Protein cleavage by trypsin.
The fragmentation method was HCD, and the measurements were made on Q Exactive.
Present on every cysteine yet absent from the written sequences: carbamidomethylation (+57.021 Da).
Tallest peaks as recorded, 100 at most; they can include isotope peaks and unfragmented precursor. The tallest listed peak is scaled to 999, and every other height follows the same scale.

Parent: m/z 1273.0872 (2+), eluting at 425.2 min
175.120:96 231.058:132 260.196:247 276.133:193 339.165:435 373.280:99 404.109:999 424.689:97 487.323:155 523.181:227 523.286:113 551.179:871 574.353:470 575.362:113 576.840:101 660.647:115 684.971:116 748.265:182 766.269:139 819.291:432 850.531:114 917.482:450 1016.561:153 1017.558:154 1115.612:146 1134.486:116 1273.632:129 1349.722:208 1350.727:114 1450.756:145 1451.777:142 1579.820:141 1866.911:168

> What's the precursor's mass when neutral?
2544.160 Da [(m/z − 1.00728) × 2].

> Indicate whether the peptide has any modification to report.
Yes, namely acetylation on the N-terminus.

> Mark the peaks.
231.058 [internal-DD] | 260.196 [y2] | 276.133 [internal-FQ] | 373.280 [y3] | 404.109 [b3] | 487.323 [y4] | 523.181 [a4] | 551.179 [b4] | 574.353 [y5] | 748.265 [b6-H2O] | 766.269 [b6] | 819.291 [b7-H2O] | 917.482 [y8] | 1016.561 [y9] | 1017.558 [y9 M+1] | 1115.612 [y10] | 1349.722 [y12] | 1350.727 [y12 M+1] | 1450.756 [y13] | 1579.820 [y14] | 1866.911 [y17]

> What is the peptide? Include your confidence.
[+42.0106]-MDDFQSAEETSFVVDEVSNIIK
How sure: 99%

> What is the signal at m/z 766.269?
At m/z 766.269 the ion is b6, which denotes the first 6 residues (MDDFQS), charge 1+.

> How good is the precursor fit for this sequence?
We calculate m/z 1273.0862, so the error is +0.8 ppm.

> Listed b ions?
b3, b4 and b6.